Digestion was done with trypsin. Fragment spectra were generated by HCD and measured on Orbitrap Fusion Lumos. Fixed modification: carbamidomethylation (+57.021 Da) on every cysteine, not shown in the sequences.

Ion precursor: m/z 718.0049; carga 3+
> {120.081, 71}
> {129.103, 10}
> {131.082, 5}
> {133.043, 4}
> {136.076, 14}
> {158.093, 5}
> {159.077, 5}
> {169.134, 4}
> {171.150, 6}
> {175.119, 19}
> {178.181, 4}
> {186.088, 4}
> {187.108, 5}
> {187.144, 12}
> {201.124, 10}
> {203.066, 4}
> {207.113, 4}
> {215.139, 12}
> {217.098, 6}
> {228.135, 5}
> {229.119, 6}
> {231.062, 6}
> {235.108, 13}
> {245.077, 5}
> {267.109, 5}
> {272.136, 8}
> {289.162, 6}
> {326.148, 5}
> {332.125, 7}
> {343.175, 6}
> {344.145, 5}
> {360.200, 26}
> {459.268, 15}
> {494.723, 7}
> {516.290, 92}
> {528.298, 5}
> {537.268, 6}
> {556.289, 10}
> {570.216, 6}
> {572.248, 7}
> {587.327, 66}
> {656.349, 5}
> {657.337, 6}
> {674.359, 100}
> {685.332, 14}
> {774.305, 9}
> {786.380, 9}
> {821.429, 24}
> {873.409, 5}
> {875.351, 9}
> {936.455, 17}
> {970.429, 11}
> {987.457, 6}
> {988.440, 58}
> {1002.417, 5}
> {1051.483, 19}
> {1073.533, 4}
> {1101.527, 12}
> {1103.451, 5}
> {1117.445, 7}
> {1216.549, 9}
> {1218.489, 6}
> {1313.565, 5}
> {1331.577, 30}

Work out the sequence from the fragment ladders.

Precursor m/z 718.0049 at 3+ works out to 2150.993 Da neutral mass.

From a start of water plus a proton (19.018), the y ions read from the C-terminal end:
y1 175.119: +156.101 = R
y2 289.162: +114.043 = N
y3 360.200: +71.038 = A
y4 459.268: +99.068 = V
y5 516.290: +57.022 = G
y6 587.327: +71.037 = A
y7 674.359: +87.032 = S
y8 821.429: +147.070 = F
y9 936.455: +115.026 = D
y10 1051.483: +115.028 = a gap consistent with D
Spacing between the final y ion and MH+: 1100.52 = a gap (residues unknown)

We read the b series from the N-terminus, starting from a proton (1.007):
b2 215.139: +214.132 = a gap that fits L/I + T (order open)
b(n) 556.289: +341.150 = a gap (residues unknown)
b(n) 685.332: +129.043 = E
b(n) 786.380: +101.048 = T
b(n) 873.409: +87.029 = S
b(n) 988.440: +115.031 = a gap consistent with D
b(n) 1101.527: +113.087 = L/I
b(n) 1216.549: +115.022 = a gap consistent with D
b(n) 1331.577: +115.028 = D

Combined: {214.132}{341.150}ETS{115.031}L{115.022}DFSAGVANR. These steps give only the mass of each gap. I and L are not distinguished.

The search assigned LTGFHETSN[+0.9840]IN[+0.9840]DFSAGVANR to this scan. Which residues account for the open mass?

214.132 Da is LT, whose residues add up to 214.132.
341.150 Da is GFH, whose residues add up to 341.149.
115.031 Da is N[+0.9840], whose residues add up to 115.027.
115.022 Da is N[+0.9840], whose residues add up to 115.027.
Whole peptide: calculated 2150.987 Da, measured 2150.993.

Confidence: almost certain, 99%
Peak labels:
y1+ 175.119
y2+ 289.162
y3+ 360.200
y4+ 459.268
y5+ 516.290
y6+ 587.327
y7+ 674.359
y8+ 821.429
y9+ 936.455
y10+ 1051.483
b2+ 215.139
b5+ 556.289
b6+ 685.332
b7+ 786.380
b8+ 873.409
b9+ 988.440
b9++ 494.723
b10+ 1101.527
b11+ 1216.549
b12+ 1331.577
y1-NH3+ 158.093
y2-NH3+ 272.136
y7-H2O+ 656.349
y7-NH3+ 657.337
b9-H2O+ 970.429
b12-H2O+ 1313.565
a2+ 187.144
a5+ 528.298
a10+ 1073.533
int. TG-CO 131.082
int. TG 159.077
int. AN 186.088
int. N[+0.9840]I-CO 201.124
int. SN[+0.9840] 203.066
int. FS-CO 207.113
int. FS-H2O 217.098
int. AGV 228.135
int. N[+0.9840]I 229.119
int. N[+0.9840]D 231.062
int. FS 235.108
int. HE 267.109
int. N[+0.9840]IN[+0.9840] 344.145
imm F 120.081